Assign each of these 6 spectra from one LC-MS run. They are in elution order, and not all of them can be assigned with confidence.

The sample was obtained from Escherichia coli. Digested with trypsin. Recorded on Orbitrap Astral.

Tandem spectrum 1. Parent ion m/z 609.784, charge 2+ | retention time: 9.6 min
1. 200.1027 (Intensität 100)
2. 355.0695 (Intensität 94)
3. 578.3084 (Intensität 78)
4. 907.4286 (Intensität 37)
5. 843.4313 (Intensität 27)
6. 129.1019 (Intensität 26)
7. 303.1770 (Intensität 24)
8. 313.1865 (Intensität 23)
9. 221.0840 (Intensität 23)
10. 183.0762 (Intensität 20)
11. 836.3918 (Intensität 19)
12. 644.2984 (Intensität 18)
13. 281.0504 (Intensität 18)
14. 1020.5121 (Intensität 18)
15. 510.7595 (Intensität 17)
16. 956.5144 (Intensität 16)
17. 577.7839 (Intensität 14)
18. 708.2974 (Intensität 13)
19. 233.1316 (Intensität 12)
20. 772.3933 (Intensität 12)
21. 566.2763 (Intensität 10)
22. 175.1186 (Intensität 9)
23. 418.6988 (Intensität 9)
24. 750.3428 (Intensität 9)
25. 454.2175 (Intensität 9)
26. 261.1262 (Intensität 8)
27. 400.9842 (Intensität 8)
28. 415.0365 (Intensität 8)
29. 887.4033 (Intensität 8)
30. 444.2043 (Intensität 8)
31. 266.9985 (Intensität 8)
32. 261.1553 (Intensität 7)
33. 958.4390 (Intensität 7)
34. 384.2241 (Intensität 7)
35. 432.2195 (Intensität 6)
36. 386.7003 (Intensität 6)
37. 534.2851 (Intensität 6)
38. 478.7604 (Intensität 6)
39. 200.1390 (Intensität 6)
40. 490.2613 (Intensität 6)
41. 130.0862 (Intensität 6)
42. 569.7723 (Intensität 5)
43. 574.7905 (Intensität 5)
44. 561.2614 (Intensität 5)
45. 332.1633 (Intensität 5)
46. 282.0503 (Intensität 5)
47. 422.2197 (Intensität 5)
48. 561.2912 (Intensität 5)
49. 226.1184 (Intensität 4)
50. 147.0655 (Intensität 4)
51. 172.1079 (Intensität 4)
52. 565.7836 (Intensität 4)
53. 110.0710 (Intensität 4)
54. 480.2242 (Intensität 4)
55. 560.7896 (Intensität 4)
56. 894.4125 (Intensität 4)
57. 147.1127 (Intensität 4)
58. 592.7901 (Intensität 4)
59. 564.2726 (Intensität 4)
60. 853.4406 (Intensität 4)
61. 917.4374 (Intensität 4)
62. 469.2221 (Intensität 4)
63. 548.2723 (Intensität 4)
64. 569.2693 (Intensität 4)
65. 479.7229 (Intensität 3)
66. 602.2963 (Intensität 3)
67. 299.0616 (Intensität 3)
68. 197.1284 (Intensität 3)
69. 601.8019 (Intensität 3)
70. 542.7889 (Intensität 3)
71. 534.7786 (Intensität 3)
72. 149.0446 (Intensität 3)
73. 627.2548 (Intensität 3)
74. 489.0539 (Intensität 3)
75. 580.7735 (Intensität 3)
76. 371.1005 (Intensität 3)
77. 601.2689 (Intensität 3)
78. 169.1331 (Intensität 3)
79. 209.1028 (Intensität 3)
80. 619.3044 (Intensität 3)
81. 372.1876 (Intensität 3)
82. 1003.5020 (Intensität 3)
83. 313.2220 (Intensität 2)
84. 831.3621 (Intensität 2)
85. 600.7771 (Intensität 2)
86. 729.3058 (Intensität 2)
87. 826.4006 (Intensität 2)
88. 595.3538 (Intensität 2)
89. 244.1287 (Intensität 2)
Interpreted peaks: 129.1019 = y(1)-H2O; 577.7839 = precursor-CH4SO(2+); 233.1316 = a(2); 750.3428 = y(6); 261.1262 = b(2); 887.4033 = y(7); 444.2043 = y(7)(2+); 261.1553 = y(2); 958.4390 = y(8); 490.2613 = y(4); 130.0862 = y(1)-NH3; 332.1633 = b(3); 110.0710 = H immonium; 480.2242 = y(8)(2+) iso1; 894.4125 = b(8)-CH4SO; 147.1127 = y(1); 469.2221 = b(4); 479.7229 = y(8)(2+); 197.1284 = b(2)-CH4SO; 601.2689 = precursor-NH3(2+); 619.3044 = y(5); 372.1876 = y(3)-NH3; 600.7771 = precursor-H2O(2+); 729.3058 = b(6); 244.1287 = y(2)-NH3
Top candidate: M[Oxidation]LAHMETQNK
Confidence: probable, 90%
Next best: none close
Monoisotopic mass: 1217.5533 Da | Bond coverage: 7 of 9 | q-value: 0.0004 | Organism: Escherichia coli

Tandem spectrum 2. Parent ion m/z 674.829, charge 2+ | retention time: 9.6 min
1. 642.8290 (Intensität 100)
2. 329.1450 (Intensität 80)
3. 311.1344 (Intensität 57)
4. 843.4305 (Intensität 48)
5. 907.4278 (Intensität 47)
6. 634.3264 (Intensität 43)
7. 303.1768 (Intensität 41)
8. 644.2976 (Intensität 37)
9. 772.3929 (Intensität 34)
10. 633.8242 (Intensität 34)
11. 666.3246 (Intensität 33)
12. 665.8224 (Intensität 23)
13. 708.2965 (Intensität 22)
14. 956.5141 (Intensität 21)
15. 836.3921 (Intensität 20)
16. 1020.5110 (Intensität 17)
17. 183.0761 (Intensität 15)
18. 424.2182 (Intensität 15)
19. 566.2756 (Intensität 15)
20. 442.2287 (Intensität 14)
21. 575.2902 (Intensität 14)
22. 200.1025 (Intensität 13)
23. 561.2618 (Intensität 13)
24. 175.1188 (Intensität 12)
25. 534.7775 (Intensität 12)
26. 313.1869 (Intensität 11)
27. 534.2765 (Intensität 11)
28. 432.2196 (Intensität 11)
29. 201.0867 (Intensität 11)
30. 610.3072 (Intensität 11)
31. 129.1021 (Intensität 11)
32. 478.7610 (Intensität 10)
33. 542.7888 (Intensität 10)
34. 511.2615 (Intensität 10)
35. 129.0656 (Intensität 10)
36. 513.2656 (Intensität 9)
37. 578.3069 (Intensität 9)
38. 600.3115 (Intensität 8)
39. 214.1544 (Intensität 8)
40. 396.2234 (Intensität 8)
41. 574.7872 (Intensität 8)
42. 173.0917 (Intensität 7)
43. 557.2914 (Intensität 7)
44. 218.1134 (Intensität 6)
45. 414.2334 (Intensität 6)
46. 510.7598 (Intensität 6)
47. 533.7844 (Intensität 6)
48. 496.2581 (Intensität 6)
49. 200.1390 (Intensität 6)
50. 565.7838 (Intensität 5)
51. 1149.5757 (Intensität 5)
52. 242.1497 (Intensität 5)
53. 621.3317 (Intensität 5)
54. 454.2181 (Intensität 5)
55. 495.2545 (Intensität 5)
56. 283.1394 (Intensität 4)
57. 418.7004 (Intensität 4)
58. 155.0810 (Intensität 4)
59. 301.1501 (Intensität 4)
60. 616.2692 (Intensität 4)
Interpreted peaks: 642.8290 = precursor-CH4SO(2+); 329.1450 = b(3); 311.1344 = b(3)-H2O; 843.4305 = y(7)-CH4SO; 907.4278 = y(7); 303.1768 = y(2); 644.2976 = y(5)-CH4SO; 772.3929 = y(6)-CH4SO; 666.3246 = precursor-H2O(2+) iso1; 665.8224 = precursor-H2O(2+); 708.2965 = y(5); 956.5141 = y(8)-CH4SO; 836.3921 = y(6); 1020.5110 = y(8); 183.0761 = b(2)-H2O; 424.2182 = b(4)-H2O; 566.2756 = y(9)-NH3(2+); 442.2287 = b(4); 200.1025 = internal AQ; 561.2618 = y(4); 175.1188 = y(1); 313.1869 = internal AQI; 432.2196 = y(3); 201.0867 = b(2); 610.3072 = y(10)(2+); 478.7610 = y(8)-CH4SO(2+); 542.7888 = y(9)-CH4SO(2+); 513.2656 = b(5); 578.3069 = y(10)-CH4SO(2+); 214.1544 = internal QI-CO; 574.7872 = y(9)(2+); 173.0917 = a(2); 414.2334 = a(4); 510.7598 = y(8)(2+); 200.1390 = internal AK; 565.7838 = y(9)-H2O(2+); 242.1497 = internal QI; 454.2181 = y(7)(2+); 495.2545 = b(5)-H2O; 418.7004 = y(6)(2+); 301.1501 = a(3)
Top candidate: EAQIAKM[Oxidation]EEQR
Confidence: confident, 99%
Next best: none close
Monoisotopic mass: 1347.6453 Da | Bond coverage: 10 of 10 | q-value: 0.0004 | Organism: Escherichia coli

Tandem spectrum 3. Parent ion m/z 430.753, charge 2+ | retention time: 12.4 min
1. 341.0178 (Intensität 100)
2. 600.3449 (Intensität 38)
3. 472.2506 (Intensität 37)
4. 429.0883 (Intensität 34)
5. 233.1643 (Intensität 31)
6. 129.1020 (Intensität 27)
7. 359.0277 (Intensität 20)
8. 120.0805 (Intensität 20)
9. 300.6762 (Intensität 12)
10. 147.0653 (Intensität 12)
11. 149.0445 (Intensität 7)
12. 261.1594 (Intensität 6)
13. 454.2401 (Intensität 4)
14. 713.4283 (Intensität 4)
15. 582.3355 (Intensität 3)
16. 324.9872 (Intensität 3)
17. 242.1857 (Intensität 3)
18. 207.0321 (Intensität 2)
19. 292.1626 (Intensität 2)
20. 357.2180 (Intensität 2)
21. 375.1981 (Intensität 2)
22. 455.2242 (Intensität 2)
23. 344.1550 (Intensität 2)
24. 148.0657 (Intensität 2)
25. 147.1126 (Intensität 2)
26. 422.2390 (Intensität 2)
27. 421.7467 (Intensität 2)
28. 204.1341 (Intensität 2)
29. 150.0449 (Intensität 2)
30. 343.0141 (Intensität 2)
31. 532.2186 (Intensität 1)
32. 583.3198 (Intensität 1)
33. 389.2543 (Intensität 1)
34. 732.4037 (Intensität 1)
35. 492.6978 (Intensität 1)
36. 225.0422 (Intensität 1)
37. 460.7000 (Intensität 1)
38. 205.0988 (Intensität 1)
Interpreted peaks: 600.3449 = y(6); 472.2506 = y(5); 233.1643 = a(2); 129.1020 = y(1)-H2O; 120.0805 = F immonium; 300.6762 = y(6)(2+); 261.1594 = b(2); 713.4283 = y(7); 242.1857 = internal IK; 292.1626 = y(6)-NH3(2+); 357.2180 = y(7)(2+); 375.1981 = y(4); 455.2242 = y(5)-NH3; 147.1126 = y(1); 422.2390 = precursor-NH3(2+); 421.7467 = precursor-H2O(2+); 204.1341 = y(2); 583.3198 = y(6)-NH3; 389.2543 = b(3)
Top candidate: FIKPGNGK
Confidence: confident, 99%
Next best: none close
Monoisotopic mass: 859.4916 Da | Bond coverage: 6 of 7 | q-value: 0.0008 | Organism: Escherichia coli

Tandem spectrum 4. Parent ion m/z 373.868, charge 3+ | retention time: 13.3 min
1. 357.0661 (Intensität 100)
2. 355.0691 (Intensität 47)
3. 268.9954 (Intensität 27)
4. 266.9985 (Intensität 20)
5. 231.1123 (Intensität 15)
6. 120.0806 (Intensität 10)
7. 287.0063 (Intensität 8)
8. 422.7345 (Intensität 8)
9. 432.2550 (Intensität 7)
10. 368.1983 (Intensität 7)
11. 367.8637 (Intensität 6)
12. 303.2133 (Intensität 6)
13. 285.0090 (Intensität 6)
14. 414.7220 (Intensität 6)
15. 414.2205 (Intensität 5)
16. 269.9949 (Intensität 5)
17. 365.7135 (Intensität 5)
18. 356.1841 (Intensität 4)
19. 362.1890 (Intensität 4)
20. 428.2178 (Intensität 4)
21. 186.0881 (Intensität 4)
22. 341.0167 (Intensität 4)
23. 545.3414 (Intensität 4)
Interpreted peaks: 120.0806 = F immonium; 422.7345 = y(7)(2+); 432.2550 = y(3); 368.1983 = precursor-H2O(3+) iso1; 367.8637 = precursor-H2O(3+); 303.2133 = y(2); 414.7220 = y(7)-NH3(2+) iso1; 414.2205 = y(7)-NH3(2+); 365.7135 = y(6)(2+); 545.3414 = y(4)
Top candidate: QFNANLEKR
Confidence: likely, 75%
Next best: none close

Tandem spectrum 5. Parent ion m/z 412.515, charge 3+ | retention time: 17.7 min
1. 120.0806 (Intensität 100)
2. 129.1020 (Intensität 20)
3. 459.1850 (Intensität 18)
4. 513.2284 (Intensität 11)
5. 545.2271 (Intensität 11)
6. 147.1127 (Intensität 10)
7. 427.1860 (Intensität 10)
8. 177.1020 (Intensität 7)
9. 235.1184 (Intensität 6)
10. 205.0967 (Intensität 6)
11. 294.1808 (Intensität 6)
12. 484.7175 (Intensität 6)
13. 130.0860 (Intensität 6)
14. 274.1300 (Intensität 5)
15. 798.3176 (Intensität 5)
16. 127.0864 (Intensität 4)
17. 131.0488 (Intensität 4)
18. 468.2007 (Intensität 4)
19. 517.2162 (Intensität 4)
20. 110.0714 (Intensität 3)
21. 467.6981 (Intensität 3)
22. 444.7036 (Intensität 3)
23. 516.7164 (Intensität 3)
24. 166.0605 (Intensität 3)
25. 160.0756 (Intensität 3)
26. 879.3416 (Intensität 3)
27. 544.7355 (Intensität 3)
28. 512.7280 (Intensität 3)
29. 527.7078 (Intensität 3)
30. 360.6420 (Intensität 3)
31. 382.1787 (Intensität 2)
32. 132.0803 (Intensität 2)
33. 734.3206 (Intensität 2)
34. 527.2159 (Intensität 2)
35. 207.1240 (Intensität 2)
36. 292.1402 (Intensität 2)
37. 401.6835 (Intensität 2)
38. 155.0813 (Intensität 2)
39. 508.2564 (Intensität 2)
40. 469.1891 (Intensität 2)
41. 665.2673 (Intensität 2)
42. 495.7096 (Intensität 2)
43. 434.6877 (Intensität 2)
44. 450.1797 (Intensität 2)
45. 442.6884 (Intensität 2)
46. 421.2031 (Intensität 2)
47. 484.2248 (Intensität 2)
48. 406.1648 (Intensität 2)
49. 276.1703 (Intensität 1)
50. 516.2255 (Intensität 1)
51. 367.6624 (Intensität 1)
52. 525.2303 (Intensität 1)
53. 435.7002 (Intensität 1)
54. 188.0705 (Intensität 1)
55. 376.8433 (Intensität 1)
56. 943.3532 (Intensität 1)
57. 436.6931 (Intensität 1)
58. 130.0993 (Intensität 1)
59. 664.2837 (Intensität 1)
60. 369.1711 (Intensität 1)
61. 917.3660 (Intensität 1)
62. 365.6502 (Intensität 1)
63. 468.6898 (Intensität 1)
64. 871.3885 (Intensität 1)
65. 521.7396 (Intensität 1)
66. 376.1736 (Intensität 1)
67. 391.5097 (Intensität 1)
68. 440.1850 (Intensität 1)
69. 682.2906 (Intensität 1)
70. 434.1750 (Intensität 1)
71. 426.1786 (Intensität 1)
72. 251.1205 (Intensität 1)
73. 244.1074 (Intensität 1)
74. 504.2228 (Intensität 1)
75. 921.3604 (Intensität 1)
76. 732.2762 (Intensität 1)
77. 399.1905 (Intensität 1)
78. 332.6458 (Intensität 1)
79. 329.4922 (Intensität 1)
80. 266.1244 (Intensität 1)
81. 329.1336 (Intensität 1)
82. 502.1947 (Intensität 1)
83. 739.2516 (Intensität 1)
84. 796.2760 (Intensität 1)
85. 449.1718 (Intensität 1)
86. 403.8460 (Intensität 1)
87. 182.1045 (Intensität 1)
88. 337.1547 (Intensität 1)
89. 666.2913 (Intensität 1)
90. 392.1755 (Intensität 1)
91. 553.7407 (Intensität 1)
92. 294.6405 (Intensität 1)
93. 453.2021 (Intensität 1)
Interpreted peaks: none made
Top candidate: no reliable match

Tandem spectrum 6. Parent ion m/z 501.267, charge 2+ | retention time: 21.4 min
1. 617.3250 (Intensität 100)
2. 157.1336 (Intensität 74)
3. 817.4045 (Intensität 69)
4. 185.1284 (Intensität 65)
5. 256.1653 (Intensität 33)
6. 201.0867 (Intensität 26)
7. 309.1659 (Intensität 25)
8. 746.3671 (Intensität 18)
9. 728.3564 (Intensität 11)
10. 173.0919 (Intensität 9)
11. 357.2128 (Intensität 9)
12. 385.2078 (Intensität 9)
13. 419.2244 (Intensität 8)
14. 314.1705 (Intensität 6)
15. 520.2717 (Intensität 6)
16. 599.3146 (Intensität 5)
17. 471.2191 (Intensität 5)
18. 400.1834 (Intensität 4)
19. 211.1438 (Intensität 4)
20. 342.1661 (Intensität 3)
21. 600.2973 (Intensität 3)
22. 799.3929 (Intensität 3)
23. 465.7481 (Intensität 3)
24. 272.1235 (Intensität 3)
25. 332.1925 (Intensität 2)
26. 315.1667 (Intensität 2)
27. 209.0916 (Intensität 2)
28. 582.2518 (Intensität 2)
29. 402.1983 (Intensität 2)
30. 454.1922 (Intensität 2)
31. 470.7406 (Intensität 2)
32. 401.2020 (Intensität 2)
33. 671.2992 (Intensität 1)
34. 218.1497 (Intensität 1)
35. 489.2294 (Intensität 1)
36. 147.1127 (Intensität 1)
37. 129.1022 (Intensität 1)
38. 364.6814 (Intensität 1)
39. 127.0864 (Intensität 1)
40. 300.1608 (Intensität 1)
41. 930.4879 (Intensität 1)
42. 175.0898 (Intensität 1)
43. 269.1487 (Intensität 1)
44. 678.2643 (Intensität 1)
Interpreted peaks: 617.3250 = y(6); 157.1336 = a(2); 817.4045 = y(8); 185.1284 = b(2); 256.1653 = b(3); 201.0867 = internal AE; 309.1659 = y(6)(2+); 746.3671 = y(7); 728.3564 = y(7)-H2O; 173.0919 = internal AE-CO; 357.2128 = a(4); 385.2078 = b(4); 419.2244 = y(4); 314.1705 = internal LAE; 520.2717 = y(5); 599.3146 = y(6)-H2O; 471.2191 = internal PTSNA; 400.1834 = internal PTSN; 600.2973 = y(6)-NH3; 799.3929 = y(8)-H2O; 465.7481 = y(9)(2+); 332.1925 = y(3); 315.1667 = y(3)-NH3; 402.1983 = y(4)-NH3; 218.1497 = y(2); 147.1127 = y(1); 129.1022 = y(1)-H2O; 364.6814 = y(7)-H2O(2+); 300.1608 = y(6)-H2O(2+); 930.4879 = y(9)
Top candidate: ALAEPTSNAK
Confidence: confident, 99%
Next best: none close
Monoisotopic mass: 1000.5189 Da | Bond coverage: 9 of 9 | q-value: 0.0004 | Organism: Escherichia coli